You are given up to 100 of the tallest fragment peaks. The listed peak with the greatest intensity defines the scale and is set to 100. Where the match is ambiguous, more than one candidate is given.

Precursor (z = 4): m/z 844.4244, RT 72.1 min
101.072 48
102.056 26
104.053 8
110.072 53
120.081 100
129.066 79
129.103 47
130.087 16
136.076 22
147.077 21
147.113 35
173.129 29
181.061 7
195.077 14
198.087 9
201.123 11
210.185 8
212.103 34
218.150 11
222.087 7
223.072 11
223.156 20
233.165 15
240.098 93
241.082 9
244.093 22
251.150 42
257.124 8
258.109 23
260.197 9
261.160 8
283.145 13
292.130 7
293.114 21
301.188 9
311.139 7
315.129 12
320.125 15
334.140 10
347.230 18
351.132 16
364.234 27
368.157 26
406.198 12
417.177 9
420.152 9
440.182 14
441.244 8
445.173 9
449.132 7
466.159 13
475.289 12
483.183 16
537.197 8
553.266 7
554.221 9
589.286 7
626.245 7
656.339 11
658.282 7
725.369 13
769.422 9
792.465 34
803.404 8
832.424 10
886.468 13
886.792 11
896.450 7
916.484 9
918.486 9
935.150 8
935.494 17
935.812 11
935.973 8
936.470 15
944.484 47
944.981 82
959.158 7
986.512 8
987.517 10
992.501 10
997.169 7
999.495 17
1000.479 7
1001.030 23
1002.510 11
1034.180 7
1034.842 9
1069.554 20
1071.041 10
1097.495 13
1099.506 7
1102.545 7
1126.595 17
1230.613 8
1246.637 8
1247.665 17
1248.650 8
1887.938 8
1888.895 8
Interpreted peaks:
- imm. Q, 101.07
- a_1, 102.06
- imm. H, 110.07
- imm. F, 120.08
- y_1-18, 129.10
- y_1-17, 130.09
- imm. Y, 136.08
- y_1, 147.11
- b_2-18, 240.10
- b_2-17, 241.08
- b_2, 258.11
- y_2, 260.20
- internal QN(deam)A, 315.13
- internal N(deam)GF, 320.13
- internal N(deam)AF, 334.14
- y_3, 347.23
- internal ILH, 364.23
- b_3-18, 368.16
- internal YEI, 406.20
- internal FYE, 440.18
- y_4, 475.29
- b_4-18, 483.18
- internal FYEI, 553.27
- b_5-18, 554.22
- y_12^2, 725.37
- y_7, 792.47
- y_23^3, 935.15
- y_16-17^2, 935.97
- y_16-17^2 13C, 936.47
- y_16^2, 944.48
- y_16^2 13C, 944.98
- y_17-17^2, 992.50
- y_25^3, 997.17
- y_17^2, 1001.03
- y_18^2, 1069.55
- y_16, 1887.94
Assignment: EQQN(deam)AFYEILHLPNLNEEQRN(deam)GFIQSLK - 65%; or EQQNAFYEILHLPNLN(deam)EEQRN(deam)GFIQSLK - 5%
Positional isomers that this scan does not fully resolve.
Measured neutral mass: 3373.668 Da

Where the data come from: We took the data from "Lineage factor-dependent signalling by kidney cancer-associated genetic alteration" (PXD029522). The sample under study is from Homo sapiens. Sample details: material: cells; health: clear cell renal cell carcinoma; treatment: rabbit IgG control pull-down. Peptides were generated by digestion with trypsin. Instrument: Q Exactive, HCD.